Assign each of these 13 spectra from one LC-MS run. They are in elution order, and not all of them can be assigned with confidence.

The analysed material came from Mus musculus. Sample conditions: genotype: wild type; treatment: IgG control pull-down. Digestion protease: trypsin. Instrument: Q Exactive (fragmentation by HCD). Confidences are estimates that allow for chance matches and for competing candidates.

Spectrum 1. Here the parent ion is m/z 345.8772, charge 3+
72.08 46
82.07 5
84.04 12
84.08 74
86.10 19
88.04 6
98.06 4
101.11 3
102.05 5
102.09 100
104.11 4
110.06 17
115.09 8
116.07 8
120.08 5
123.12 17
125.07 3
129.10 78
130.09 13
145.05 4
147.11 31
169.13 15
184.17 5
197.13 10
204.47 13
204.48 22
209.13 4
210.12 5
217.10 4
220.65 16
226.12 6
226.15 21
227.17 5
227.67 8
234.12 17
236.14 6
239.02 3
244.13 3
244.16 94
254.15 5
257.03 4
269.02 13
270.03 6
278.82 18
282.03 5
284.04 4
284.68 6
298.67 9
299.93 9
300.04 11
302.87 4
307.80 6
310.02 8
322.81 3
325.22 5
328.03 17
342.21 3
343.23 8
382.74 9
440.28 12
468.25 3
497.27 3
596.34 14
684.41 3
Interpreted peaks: none made
Call: not identified

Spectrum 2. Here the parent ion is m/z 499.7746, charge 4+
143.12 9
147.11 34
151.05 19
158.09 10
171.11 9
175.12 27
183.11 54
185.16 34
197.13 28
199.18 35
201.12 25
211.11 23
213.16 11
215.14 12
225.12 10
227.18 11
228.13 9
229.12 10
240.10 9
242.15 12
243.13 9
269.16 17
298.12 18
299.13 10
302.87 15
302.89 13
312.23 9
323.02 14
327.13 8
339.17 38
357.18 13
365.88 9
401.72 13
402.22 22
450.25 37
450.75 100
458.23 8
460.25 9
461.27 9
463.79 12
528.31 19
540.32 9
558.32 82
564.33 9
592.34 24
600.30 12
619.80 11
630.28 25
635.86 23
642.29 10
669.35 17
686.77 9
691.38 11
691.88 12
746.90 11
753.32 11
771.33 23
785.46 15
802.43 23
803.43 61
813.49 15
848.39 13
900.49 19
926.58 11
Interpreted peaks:
147.11  y1+
201.12  a2+
211.11  b2-H2O+
229.12  b2+
339.17  b3-H2O+
357.18  b3+
461.27  y5+
463.79  y9++
528.31  y10++
540.32  y6-H2O+
558.32  y6+
592.34  y12++
635.86  y13++
691.38  y14-NH3++
691.88  y14-NH3++ M+1
813.49  y8+
926.58  y9+
Call: Q[Deamidated]VQLQQSGAELVRPGASVK, 90%

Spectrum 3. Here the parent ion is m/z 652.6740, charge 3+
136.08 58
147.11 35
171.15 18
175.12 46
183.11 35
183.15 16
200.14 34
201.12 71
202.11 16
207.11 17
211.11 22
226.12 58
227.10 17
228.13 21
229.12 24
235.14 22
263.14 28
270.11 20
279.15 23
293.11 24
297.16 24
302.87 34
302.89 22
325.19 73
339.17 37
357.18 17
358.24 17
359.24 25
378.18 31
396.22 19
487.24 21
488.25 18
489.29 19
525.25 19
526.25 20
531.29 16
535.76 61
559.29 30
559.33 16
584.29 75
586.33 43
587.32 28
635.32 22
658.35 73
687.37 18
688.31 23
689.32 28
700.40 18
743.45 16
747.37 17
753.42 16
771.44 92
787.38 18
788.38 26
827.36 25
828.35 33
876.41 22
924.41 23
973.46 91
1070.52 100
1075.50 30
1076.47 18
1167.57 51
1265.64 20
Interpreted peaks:
136.08  Y immonium
147.11  y1+
200.14  internal QV-CO
226.12  internal PQ
227.10  internal PE
228.13  internal QV
235.14  internal VY-CO
263.14  internal VY
279.15  b3-H2O+
297.16  b3+
325.19  internal PQV
358.24  y3-H2O+
396.22  b4+
487.24  y8-H2O++
488.25  internal PQVY
489.29  y4-H2O+
531.29  a5+
535.76  y9-H2O++
559.29  b5+
584.29  y10-H2O++
587.32  internal PQVYV
658.35  b6+
700.40  internal PQVYVL
743.45  a7+
747.37  y6-H2O+
753.42  b7-H2O+
771.44  b7+
876.41  y7-H2O+
973.46  y8-H2O+
1070.52  y9-H2O+
1167.57  y10-H2O+
Call: APQVYVLPPPEEEMTKK, 25%; APQVYVLPPPAEEM[Oxidation]TK[Acetyl]K, 25%; another sequence or form, 50%
More than one peptide fits the precursor and some of the fragments.

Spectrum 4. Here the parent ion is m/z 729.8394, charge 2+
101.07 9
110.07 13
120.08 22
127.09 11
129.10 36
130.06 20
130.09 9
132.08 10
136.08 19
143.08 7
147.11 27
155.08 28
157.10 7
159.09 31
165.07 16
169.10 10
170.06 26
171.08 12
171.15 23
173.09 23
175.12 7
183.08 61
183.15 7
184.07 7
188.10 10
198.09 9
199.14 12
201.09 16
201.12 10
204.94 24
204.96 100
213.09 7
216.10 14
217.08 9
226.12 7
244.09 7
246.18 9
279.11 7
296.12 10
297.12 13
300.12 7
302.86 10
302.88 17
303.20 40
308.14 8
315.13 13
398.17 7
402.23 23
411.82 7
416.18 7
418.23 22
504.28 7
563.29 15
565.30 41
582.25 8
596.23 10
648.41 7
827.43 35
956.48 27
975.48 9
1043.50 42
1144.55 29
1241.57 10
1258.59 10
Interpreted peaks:
120.08  F immonium
129.10  y1-H2O+
130.09  y1-NH3+
136.08  Y immonium
147.11  y1+
157.10  internal GV
173.09  a2+
183.08  b2-H2O+
188.10  internal NT-CO
198.09  internal NT-H2O
201.09  b2+
216.10  internal NT
217.08  internal SE
246.18  y2+
297.12  b3-H2O+
303.20  y3+
315.13  b3+
398.17  b4-H2O+
416.18  b4+
418.23  y4+
565.30  y5+
827.43  y7+
956.48  y8+
1043.50  y9+
1144.55  y10+
1241.57  y11-NH3+
1258.59  y11+
Call: [Acetyl]-ASNTSEVYFDGVK, 85%; another sequence or form, 15%

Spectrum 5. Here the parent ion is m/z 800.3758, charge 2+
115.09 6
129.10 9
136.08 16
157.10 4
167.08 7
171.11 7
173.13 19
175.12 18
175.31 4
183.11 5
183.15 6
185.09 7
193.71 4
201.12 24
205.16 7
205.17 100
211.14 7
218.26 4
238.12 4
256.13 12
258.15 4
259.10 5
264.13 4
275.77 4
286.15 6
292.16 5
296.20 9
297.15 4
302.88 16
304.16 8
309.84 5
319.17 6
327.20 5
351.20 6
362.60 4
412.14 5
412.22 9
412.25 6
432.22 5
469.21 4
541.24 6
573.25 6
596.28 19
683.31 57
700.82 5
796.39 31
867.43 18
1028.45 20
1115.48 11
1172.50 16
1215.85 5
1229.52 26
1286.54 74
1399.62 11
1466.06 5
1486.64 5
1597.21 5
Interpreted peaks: none made
Call: unknown

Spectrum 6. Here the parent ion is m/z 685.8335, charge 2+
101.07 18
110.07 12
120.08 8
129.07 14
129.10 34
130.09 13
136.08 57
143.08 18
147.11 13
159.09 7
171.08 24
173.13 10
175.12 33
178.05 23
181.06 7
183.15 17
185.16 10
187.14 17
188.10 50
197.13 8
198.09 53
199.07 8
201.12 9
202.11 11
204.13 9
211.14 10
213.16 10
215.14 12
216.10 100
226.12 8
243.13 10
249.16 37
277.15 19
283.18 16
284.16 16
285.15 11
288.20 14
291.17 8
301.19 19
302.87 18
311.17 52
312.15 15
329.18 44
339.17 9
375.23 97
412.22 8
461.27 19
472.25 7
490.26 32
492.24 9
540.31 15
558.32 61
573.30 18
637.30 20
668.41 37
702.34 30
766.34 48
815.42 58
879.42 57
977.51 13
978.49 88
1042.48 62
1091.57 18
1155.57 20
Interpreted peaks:
136.08  Y immonium
173.13  internal SL-CO
175.12  y1+
187.14  internal TL-CO
188.10  a2+
197.13  internal TL-H2O
198.09  b2-H2O+
199.07  b2-NH3+
201.12  internal SL
215.14  internal TL
216.10  b2+
243.13  internal LE
249.16  internal LY-CO
277.15  internal LY
288.20  y2+
301.19  a3+
311.17  b3-H2O+
312.15  b3-NH3+
329.18  b3+
375.23  y3+
472.25  y4-H2O+
490.26  y4+
492.24  b4+
573.30  y5-CH4SO+
637.30  y5+
702.34  y6-CH4SO+
766.34  y6+
815.42  y7-CH4SO+
879.42  y7+
978.49  y8-CH4SO+
1042.48  y8+
1091.57  y9-CH4SO+
1155.57  y9+
Call: NTLYLEM[Oxidation]S[Formyl]SLR, 70%; NTLYLEM[Oxidation]SS[Formyl]LR, 20%
These differ only in where the modification sits.

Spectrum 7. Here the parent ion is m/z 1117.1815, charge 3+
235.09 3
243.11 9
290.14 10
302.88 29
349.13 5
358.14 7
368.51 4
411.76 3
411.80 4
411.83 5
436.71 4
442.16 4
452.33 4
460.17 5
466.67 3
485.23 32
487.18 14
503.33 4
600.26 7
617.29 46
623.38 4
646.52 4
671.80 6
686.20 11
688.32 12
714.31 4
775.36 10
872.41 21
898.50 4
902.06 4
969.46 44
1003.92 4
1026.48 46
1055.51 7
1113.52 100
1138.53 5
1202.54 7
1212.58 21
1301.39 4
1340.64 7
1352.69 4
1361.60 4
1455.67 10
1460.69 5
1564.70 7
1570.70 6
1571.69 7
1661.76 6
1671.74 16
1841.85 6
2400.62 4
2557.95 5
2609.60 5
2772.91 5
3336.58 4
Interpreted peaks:
243.11  b2+
290.14  y2+
358.14  b3+
436.71  y8++
460.17  internal TDDQ
485.23  y9++
487.18  b4+
600.26  b5+
617.29  y5+
671.80  b12-H2O++
688.32  y6+
714.31  b6+
775.36  y7+
872.41  y8+
969.46  y9+
1026.48  y10+
1055.51  b9+
1113.52  y11+
1202.54  b10+
1212.58  y12+
1340.64  y13+
1455.67  y14+
1564.70  b14+
1570.70  y15+
1571.69  y15+ M+1
1671.74  y16+
1841.85  y18+
Call: NQDEINKNVM[Oxidation]SAFGLTDDQVSGPPSAPTEDR as its M+1 isotope, 99%

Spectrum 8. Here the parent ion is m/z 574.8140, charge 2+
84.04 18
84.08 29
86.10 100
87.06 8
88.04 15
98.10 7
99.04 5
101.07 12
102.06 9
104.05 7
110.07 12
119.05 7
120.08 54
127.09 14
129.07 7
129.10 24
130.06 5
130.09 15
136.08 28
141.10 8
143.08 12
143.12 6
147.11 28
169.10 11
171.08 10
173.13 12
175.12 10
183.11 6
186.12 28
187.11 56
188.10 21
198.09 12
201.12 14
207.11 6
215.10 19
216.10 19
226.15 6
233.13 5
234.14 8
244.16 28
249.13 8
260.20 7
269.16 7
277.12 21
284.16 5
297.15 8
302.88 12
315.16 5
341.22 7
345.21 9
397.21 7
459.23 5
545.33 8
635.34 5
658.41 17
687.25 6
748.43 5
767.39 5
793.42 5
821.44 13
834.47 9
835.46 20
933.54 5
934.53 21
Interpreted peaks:
84.08  K-NH3 immonium
86.10  L/I immonium
88.04  a1+
104.05  M immonium
129.10  y1-H2O+
130.09  y1-NH3+
147.11  y1+
187.11  a2+
215.10  b2+
226.15  y2-H2O+
244.16  y2+
345.21  y3+
545.33  y5+
658.41  y6+
821.44  y7+
934.53  y8+
Call: DVLM[Dioxidation]ISLTPK, 90%

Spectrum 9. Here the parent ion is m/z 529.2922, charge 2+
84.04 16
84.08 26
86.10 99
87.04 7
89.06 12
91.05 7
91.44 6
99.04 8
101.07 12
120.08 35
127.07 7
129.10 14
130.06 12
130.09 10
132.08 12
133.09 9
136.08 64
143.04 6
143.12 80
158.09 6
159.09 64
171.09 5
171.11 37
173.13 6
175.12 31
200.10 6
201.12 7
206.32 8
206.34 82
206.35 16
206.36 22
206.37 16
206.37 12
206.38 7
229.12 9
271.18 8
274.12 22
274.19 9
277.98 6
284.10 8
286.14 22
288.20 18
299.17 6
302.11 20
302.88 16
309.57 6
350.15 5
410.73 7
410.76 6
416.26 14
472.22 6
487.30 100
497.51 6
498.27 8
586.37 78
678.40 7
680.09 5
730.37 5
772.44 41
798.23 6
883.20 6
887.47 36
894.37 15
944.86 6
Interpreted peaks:
84.04  Q-NH3 immonium
86.10  L/I immonium
101.07  Q immonium
143.12  a2+
158.09  y1-NH3+
159.09  W immonium
171.11  b2+
175.12  y1+
200.10  internal AQ
201.12  internal LD-CO
229.12  internal LD
271.18  y2-NH3+
274.12  internal DW-CO
286.14  b3+
288.20  y2+
299.17  internal VAQ
302.11  internal DW
416.26  y3+
472.22  b4+
487.30  y4+
586.37  y5+
772.44  y6+
887.47  y7+
Call: GLDWVAQIR, 75%; another sequence or form, 25%

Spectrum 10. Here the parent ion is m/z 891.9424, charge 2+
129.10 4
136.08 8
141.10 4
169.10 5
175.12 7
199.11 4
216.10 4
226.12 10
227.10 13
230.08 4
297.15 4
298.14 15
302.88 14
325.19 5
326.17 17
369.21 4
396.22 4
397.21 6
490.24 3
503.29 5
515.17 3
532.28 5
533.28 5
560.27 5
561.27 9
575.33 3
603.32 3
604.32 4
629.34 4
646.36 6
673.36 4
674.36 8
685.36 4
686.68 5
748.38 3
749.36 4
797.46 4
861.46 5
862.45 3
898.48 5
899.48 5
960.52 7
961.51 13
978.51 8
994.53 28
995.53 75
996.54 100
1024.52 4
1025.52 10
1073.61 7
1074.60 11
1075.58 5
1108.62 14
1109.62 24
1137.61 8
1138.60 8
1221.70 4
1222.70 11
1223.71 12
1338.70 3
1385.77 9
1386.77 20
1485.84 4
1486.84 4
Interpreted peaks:
136.08  Y immonium
175.12  y1+
230.08  b2+
515.17  b5-NH3+
748.38  y6+
797.46  y7-CH4SO+
861.46  y7+
960.52  y8-CH4SO+
1024.52  y8+
1025.52  y8+ M+1
1073.61  y9-CH4SO+
1137.61  y9+
Call: DNSQSILYLQM[Oxidation]NALR as its M+1 isotope, 20%; DNSQSILYLQ[Deamidated]M[Oxidation]NALR, 15%; DNSQSILYLQM[Oxidation]N[Deamidated]ALR, 10%; DNSQ[Deamidated]SILYLQM[Oxidation]NALR, 5%; another sequence or form, 50%

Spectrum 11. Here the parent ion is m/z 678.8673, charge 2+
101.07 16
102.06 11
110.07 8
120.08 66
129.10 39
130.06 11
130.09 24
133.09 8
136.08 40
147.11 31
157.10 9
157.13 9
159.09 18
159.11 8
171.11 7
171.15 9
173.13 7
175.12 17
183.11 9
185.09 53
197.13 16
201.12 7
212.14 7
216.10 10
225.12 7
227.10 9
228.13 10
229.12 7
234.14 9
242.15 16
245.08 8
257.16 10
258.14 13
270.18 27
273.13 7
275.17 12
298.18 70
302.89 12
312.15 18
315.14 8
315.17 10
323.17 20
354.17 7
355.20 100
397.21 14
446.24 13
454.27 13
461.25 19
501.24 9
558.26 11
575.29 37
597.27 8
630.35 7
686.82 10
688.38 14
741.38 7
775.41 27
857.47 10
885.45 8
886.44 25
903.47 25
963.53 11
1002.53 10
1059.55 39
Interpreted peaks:
101.07  Q immonium
102.06  a1+
175.12  y1+
227.10  b2+
355.20  b3+
446.24  y4+
454.27  b4+
775.41  y7+
885.45  y8-H2O+
886.44  y8-NH3+
903.47  y8+
1002.53  y9+
Call: Q[Deamidated]PKVQNKSAEAR, 90%

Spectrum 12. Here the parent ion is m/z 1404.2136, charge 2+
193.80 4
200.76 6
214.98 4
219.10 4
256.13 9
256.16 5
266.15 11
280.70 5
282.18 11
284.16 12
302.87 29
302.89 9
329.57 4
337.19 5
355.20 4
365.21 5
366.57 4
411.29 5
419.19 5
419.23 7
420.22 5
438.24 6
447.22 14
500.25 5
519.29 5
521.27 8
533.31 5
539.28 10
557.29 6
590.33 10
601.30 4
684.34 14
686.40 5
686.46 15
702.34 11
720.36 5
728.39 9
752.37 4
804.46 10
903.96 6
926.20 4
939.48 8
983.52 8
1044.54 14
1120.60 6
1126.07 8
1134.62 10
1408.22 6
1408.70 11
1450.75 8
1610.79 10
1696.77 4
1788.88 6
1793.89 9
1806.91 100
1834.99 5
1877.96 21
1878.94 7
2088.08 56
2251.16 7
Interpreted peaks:
256.13  b3-H2O+
266.15  internal PSV-H2O
282.18  internal PLA
284.16  internal PSV
355.20  internal APSV
447.22  internal PSVY
533.31  y4+
539.28  b6-H2O+
557.29  b6+
590.33  y5+
702.34  b7-H2O+
720.36  b7+
804.46  y7+
903.96  y18++
939.48  y19++
983.52  b10-H2O+
1044.54  y21++
1126.07  y22++
1134.62  y11+
1450.75  y15+
1610.79  y16+
1788.88  y18-H2O+
1806.91  y18+
1877.96  y19+
2088.08  y21+
2251.16  y22+
Call: TTAPSVYPLAPVC[Carbamidomethyl]GGTTGSSVTLGC[Propionamide]LVK, 40%; another sequence or form, 60%

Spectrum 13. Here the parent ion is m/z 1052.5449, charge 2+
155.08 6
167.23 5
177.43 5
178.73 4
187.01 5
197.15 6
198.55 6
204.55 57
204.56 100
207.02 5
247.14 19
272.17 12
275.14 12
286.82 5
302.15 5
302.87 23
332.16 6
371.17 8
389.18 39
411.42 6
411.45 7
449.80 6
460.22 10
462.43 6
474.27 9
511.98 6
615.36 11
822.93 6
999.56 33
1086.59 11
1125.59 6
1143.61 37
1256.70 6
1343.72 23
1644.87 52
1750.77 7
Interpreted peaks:
155.08  internal PG
247.14  a2+
272.17  y2+
275.14  b2+
302.15  internal PGF
332.16  b3+
371.17  b4-H2O+
389.18  b4+
460.22  b5+
615.36  y5+
822.93  y16++
999.56  y9+
1086.59  y10+
1125.59  y11-H2O+
1143.61  y11+
1256.70  y12+
1343.72  y13+
1644.87  y16+
Call: [Delta:H(2)C(2)]-TFGGAPGFSLGSPLSSPVFPR, 85%; another sequence or form, 15%